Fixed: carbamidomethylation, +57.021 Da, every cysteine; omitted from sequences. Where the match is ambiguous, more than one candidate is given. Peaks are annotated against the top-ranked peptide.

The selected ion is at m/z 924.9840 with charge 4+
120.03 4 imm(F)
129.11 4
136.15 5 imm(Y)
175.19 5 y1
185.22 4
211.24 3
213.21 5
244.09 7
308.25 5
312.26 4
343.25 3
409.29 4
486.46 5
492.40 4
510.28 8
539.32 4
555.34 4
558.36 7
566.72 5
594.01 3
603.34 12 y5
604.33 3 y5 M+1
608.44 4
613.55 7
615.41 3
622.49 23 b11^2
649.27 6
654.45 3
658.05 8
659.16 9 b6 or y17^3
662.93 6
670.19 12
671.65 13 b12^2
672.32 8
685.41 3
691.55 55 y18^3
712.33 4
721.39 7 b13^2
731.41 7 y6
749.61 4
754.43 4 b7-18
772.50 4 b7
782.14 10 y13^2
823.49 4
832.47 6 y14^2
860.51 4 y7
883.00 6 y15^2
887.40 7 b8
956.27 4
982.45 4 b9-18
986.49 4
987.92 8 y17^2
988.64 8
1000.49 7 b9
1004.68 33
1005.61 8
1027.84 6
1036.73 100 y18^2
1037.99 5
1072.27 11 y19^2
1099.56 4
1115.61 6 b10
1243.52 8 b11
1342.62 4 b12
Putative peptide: GSIYHTIDLDQVVLAPPLTTPCFGQLEKPAM[+15.9949]IR
Confidence: secure, 99%
Modifications: oxidation on M31
Mass error: +0.4 ppm
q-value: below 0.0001
Protein: Putative DNA-directed RNA polymerase beta subunit 5 (SPN3US_0241, G5DEY4)
Species: Salmonella phage
Residues whose order the peaks leave open: G1-I7, P17-L18, P21-L26, P29-I32

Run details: The material is from Salmonella phage SPN3US. The sample: material: cells; medium: M9CA medium with glucose. The protein sample was treated with trypsin for digestion. Note that the instrument was Orbitrap Fusion Lumos. Fragment tolerance: 0.5 m/z.